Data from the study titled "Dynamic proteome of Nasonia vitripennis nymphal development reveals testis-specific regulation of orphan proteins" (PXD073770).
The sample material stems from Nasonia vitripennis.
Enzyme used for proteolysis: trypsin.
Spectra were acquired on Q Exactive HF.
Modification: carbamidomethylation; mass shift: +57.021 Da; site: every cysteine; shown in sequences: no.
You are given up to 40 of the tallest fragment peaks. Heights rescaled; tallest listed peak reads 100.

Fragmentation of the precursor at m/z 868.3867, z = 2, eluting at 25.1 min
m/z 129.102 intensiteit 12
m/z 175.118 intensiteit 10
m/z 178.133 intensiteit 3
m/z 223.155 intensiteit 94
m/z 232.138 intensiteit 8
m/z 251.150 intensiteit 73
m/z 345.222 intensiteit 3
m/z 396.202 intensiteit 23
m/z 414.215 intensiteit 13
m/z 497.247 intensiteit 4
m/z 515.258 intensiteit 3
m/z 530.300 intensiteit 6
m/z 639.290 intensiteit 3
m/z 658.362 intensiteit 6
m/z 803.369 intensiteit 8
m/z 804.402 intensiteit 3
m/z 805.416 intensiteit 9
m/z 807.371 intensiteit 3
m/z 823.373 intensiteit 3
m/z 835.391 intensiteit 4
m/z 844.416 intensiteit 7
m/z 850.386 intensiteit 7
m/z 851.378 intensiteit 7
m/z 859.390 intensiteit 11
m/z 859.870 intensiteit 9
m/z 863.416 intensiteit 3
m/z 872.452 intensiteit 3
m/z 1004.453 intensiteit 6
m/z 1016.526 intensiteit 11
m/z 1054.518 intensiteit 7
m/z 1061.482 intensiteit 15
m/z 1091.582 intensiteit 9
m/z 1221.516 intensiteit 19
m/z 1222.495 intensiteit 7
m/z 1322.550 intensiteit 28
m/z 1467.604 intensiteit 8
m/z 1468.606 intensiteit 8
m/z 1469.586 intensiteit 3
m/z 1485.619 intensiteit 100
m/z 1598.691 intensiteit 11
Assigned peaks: 175.12 y1, 232.14 y2, 345.22 y3, 530.30 y5, 658.36 y6, 844.42 y8, 1004.45 y9, 1061.48 y10, 1221.52 y11, 1322.55 y12, 1485.62 y13, 1598.69 y14, 251.15 b2, 414.22 b3, 515.26 b4, 1467.60 y13-H2O, 1468.61 y13-NH3, 396.20 b3-H2O, 497.25 b4-H2O, 223.16 a2, 859.39 p-H2O(2+), 859.87 p-NH3(2+)
Putative peptide: HIYTCGCGEQGQLGR (secure, 99%)
Matched intensity: 82%
Cleavages seen: 12 of 14
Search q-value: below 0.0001
From protein: RCC1-like domain-containing protein (A0A7M7Q3H8)
Species: Nasonia vitripennis
Precursor neutral mass: 1734.759 Da